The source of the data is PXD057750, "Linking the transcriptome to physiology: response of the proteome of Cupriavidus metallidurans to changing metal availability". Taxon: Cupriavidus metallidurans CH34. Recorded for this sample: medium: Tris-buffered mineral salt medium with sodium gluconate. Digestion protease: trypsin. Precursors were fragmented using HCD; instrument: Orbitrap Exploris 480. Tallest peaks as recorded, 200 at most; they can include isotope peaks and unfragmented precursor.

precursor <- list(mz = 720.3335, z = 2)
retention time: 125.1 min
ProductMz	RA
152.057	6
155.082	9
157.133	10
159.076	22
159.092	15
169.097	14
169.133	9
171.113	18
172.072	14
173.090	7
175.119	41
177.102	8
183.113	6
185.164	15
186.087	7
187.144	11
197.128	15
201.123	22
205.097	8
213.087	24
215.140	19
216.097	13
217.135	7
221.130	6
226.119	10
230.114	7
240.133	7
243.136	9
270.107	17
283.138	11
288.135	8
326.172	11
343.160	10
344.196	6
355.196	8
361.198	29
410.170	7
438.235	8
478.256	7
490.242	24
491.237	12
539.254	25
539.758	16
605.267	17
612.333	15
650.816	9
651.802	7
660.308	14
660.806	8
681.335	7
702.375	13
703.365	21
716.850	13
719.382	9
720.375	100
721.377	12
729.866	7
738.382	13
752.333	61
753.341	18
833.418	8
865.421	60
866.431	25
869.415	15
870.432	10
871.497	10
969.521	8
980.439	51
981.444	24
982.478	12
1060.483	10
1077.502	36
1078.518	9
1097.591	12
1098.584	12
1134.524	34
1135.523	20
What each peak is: [(175.119, "y1"), (361.198, "y2"), (490.242, "y3"), (605.267, "y4"), (752.333, "y5"), (865.421, "y6"), (980.439, "y7"), (1077.502, "y8"), (539.254, "y8 2+"), (1134.524, "y9"), (159.076, "b2"), (1060.483, "y8-NH3"), (288.135, "b3-H2O"), (155.082, "internal GP"), (177.102, "internal GF-CO"), (205.097, "internal GF"), (213.087, "internal PN(deam)"), (270.107, "internal GPN(deam)"), (326.172, "internal PN(deam)L"), (159.092, "imm. W"), (539.758, "y8 2+ M+1"), (753.341, "y5 M+1"), (866.431, "y6 M+1"), (981.444, "y7 M+1"), (1135.523, "y9 M+1")]
Best candidate: TGFGPN(deam)LFDEWR
Match confidence: 98%
Mods: deamidation on N6
Calculated mass: 1438.6517 Da
Matched intensity: 49%
Bonds covered: 10 of 11
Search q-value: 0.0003
From protein: 3-isopropylmalate dehydratase small subunit (leuD, Q1LKH6)